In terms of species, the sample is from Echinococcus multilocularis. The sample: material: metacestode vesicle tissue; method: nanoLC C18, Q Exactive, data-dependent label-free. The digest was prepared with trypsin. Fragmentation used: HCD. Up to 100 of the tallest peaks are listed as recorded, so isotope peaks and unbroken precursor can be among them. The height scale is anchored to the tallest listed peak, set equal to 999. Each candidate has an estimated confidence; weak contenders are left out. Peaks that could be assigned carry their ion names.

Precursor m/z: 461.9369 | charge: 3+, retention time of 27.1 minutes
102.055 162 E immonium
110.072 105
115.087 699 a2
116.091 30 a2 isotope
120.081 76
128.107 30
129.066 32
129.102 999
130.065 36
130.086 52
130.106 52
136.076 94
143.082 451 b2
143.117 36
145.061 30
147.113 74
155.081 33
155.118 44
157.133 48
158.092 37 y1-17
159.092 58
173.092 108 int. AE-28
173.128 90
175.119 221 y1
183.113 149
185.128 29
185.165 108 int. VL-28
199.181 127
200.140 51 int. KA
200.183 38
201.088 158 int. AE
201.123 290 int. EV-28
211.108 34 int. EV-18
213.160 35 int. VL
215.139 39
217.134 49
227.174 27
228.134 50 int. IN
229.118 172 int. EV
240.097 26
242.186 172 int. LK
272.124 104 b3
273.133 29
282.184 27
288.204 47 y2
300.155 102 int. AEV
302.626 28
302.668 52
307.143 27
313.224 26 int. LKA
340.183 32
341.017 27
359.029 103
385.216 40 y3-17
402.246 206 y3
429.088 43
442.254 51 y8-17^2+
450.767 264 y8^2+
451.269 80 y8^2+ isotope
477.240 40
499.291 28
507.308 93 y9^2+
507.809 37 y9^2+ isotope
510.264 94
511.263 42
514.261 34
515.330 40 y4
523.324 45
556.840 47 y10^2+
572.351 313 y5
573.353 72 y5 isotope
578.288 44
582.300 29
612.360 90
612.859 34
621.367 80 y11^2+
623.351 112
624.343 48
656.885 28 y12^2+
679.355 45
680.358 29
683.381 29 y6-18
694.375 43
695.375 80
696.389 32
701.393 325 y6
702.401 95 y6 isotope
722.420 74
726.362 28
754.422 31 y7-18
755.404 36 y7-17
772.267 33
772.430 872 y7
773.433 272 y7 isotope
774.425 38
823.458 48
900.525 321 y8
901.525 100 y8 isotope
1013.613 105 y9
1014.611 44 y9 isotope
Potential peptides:
1. AAEVLKAEGINLR (confidence 0.99)
PTMs: none | Formula: C60H106N18O19 | Intensity explained: 63% | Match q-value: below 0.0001 | Measured neutral mass: 1382.789 Da